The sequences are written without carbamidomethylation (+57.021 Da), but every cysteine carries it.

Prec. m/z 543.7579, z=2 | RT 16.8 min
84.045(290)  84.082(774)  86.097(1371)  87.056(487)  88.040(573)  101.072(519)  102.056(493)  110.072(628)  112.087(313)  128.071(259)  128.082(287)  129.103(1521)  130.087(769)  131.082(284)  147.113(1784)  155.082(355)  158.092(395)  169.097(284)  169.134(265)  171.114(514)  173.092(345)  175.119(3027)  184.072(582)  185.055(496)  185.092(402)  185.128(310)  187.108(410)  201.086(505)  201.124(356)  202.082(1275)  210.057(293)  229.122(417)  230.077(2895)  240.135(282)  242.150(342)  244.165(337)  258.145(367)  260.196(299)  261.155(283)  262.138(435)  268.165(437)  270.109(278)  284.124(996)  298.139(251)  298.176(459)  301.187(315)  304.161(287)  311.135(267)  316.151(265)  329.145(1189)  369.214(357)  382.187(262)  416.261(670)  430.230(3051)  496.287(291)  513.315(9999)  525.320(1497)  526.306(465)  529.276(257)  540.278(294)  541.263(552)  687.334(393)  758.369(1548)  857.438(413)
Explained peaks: {"430.230": "y4", "230.077": "b2", "147.113": "y1", "758.369": "y7", "129.103": "y1-18", "202.082": "a2", "329.145": "b3", "284.124": "int(PAD)", "84.082": "K-17 immonium", "130.087": "y1-17", "88.040": "D immonium", "541.263": "y5-17", "101.072": "Q immonium", "102.056": "E immonium", "87.056": "a1", "262.138": "y2", "857.438": "y8", "687.334": "y6", "540.278": "y5-18", "84.045": "E-18 immonium", "311.135": "b3-18", "316.151": "y3-17"}
Sequence: NDVAEQPADK, 99%
Theoretical neutral mass: 1085.4989 Da; Mass error: +2.1 ppm; Bond coverage: 6 of 9; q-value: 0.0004; Source protein: CSD domain-containing protein (cey-1, O62213); Protein positions: 5-14; Protein's organism: Caenorhabditis elegans; Measured neutral mass: 1085.501 Da

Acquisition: Species in the dataset: Caenorhabditis elegans and Homo sapiens. Proteolysis was carried out with trypsin. Acquisition details: instrument Q Exactive HF, fragmentation HCD.